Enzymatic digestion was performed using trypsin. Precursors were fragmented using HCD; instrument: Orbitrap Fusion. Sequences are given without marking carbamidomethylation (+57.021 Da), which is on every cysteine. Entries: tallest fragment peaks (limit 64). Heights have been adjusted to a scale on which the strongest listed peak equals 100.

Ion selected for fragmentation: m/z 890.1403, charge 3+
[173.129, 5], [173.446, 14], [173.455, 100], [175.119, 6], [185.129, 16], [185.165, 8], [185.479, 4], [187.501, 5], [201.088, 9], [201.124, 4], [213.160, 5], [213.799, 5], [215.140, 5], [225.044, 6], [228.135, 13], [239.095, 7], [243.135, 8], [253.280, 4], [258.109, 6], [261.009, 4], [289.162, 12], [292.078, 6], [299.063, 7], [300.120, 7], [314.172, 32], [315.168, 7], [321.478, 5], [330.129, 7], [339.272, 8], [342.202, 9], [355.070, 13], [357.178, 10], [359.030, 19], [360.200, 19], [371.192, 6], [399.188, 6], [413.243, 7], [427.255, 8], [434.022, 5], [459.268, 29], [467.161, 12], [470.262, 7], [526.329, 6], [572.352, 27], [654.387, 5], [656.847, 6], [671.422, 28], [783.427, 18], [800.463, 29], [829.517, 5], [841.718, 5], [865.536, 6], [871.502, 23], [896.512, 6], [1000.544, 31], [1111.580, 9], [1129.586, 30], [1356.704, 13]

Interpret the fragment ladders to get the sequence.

The precursor, m/z 890.1403 with charge state 3+, has neutral mass 2667.399 Da.

y series, read from the C-terminus, starting from water plus a proton (19.018):
y1 175.119: +156.101 = R
y 289.162: +114.043 = possibly N, or G + G
y 360.200: +71.038 = A
y 459.268: +99.068 = V
y 572.352: +113.084 = L/I
y 671.422: +99.070 = V
y 800.463: +129.041 = E
y 871.502: +71.039 = A
y 1000.544: +129.042 = E
y 1129.586: +129.042 = E
y 1356.704: +227.118 = a gap that could be L/I + N, or Q + V
From the end of the y ladder to the whole peptide (MH+): 1311.70 = a stretch that the mass alone does not identify

b ladder from the N-terminus, baseline proton = 1.007:
b2 185.129: +184.122 = a gap that could be A + L/I
b3 314.172: +129.043 = E
b4 427.255: +113.083 = L/I
b5 526.329: +99.074 = V
b6 654.387: +128.058 = Q
b7 783.427: +129.040 = E
b8 896.512: +113.085 = L/I

Between the cleavages of b 896.512 and y 1356.704, by the precursor mass: 416.20 = a stretch that the mass alone does not identify

So far the sequence reads {184.122}ELVQEL{416.20}{227.118}EEAEVLVA{114.043}R, with masses in place of the unread parts. Read L as L or I.

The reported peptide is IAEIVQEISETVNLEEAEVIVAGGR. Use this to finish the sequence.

IA accounts for the 184.122 gap (calc. 184.121).
SETV accounts for the 416.20 gap (calc. 416.191).
NL accounts for the 227.118 gap (calc. 227.127).
GG accounts for the 114.043 gap (calc. 114.043).
Whole peptide: calculated 2667.397 Da, measured 2667.399.

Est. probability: 99%
Fragment matches:
173.129	internal IS-CO
175.119	y1
185.129	b2
185.165	internal IV-CO
201.088	internal AE
201.124	internal IS
213.160	internal IV
215.140	internal EI-CO
228.135	internal VQ
243.135	internal EI
258.109	internal QE
289.162	y3
314.172	b3
315.168	internal TVN
330.129	internal EEA
342.202	internal EIV
357.178	internal VQE
360.200	y4
371.192	internal QEI
413.243	internal AEIV
427.255	b4
459.268	y5
470.262	internal EIVQ
526.329	b5
572.352	y6
654.387	b6
671.422	y7
783.427	b7
800.463	y8
871.502	y9
896.512	b8
1000.544	y10
1111.580	y11-H2O
1129.586	y11
1356.704	y13